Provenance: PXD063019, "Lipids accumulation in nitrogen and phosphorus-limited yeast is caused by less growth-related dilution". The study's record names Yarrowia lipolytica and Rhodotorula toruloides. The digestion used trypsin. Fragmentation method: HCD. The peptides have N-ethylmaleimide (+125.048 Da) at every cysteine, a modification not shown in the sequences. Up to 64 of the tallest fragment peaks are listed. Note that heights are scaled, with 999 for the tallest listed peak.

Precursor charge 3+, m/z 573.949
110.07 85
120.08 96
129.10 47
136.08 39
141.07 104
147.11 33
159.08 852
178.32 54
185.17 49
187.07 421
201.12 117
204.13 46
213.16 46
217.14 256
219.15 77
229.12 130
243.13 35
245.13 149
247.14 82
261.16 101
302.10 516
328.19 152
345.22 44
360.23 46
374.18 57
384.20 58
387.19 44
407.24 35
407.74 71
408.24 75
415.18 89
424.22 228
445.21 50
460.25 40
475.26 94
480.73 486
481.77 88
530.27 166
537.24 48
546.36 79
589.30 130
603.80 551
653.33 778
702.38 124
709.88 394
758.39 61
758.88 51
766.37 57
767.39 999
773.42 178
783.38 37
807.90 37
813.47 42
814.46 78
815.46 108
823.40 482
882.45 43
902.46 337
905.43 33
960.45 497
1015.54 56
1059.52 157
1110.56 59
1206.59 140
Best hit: DADLVFVHGINDYGGK [near certain]
Formula: C77H114N20O25; Share of listed intensity explained: 77%; Cleavages seen: 12 of 15; Residues the ladder does not order: D1-A2, I10-D12
Peak annotations:
147.11  y1
204.13  y2
261.16  y3
424.22  y4
766.37  y7
823.40  y8
960.45  y9
480.73  y9^2+
1059.52  y10
530.27  y10^2+
1206.59  y11
603.80  y11^2+
653.33  y12^2+
709.88  y13^2+
767.39  y14^2+
187.07  b2
302.10  b3
415.18  b4
129.10  y1-H2O
758.39  y14-H2O^2+
758.88  y14-NH3^2+
159.08  a2
387.19  a4
185.17  int LV-CO
201.12  int DL-CO
213.16  int LV
219.15  int VF-CO
229.12  int DL
247.14  int VF
328.19  int DLV
360.23  int LVF
384.20  int FVH
475.26  int DLVF
110.07  Imm-H
120.08  Imm-F
136.08  Imm-Y
Probably mixed in: MLEAIEDLGR (2+, m/z 573.79): b2 245.13, y3 345.22, b3 374.18, b4 445.21, y4 460.25, y5 589.30, y6 702.38, y7 773.42, y8 902.46, y9 1015.54